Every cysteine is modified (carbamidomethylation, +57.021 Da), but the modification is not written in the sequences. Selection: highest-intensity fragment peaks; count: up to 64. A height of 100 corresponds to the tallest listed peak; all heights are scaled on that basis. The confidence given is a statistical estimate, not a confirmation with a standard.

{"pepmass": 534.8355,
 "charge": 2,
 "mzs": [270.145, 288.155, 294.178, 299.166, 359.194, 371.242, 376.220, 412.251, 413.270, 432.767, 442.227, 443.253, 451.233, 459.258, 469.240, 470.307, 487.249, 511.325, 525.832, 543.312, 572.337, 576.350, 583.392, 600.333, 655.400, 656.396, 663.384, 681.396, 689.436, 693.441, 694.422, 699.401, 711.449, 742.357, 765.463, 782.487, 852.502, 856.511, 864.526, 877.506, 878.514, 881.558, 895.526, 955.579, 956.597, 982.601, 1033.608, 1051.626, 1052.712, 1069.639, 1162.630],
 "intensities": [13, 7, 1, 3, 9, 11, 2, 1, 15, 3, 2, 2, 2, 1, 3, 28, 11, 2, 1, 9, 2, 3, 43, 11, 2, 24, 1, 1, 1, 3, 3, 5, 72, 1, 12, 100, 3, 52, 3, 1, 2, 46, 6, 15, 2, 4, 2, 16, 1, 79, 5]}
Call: LVK[+72.0211]LEPGLK [moderate]
Measured neutral mass: 1067.656 Da
Peak identities:
543.312 y5
656.396 y6
856.511 y7
955.579 y8
413.270 b3
655.400 b5
525.832 precursor-H2O^2

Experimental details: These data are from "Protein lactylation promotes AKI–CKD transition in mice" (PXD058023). Sample: Mus musculus. Sample details: material: kidney. The sample was digested using trypsin. What were the spectra measured on? timsTOF Pro. Multiply charged fragments may be listed at their singly charged m/z, since the data were charge-deconvoluted.